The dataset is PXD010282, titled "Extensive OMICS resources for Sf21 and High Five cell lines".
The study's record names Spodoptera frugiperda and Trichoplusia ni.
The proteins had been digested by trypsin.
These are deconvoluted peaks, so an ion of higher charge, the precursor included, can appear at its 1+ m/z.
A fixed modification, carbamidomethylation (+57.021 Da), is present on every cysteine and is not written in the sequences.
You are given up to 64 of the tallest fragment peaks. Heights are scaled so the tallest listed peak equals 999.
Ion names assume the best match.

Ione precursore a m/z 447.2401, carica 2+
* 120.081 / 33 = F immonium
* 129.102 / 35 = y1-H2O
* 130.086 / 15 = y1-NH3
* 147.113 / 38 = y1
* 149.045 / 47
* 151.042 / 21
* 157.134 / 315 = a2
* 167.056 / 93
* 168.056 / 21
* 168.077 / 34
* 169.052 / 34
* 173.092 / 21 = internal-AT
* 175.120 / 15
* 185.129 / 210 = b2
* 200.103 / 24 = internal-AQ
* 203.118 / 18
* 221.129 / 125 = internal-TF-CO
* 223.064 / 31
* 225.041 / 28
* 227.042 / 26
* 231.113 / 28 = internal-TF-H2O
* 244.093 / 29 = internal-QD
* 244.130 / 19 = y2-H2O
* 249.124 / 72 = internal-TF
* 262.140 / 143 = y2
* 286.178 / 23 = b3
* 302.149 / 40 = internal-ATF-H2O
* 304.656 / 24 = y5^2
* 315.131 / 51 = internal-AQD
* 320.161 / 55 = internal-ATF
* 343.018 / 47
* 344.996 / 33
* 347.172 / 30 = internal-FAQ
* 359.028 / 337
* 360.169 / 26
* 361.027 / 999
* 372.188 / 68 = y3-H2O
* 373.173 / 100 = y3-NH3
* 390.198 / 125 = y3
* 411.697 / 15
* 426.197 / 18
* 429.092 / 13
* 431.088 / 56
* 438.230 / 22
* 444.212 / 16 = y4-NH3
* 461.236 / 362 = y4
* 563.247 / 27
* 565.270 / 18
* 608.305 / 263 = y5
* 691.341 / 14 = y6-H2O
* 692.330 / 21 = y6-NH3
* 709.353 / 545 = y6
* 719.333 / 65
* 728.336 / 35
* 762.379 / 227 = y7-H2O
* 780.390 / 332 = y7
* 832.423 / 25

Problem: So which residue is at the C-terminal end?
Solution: Lysine, written K.

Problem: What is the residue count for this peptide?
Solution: A total of 8 residues.

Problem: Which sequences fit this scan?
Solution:
1. LATFAQDK [very strong, 99%]

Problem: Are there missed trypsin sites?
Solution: Count: 0.

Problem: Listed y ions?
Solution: y1, y2, y3, y4, y5, y6 and y7.

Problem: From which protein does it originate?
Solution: Dynactin subunit 1 (LOC126912239, A0A9R0E634, Spodoptera frugiperda), residues 947 to 954; the same sequence is also encoded elsewhere (other genes: 1).

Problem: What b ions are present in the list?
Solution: b2 and b3.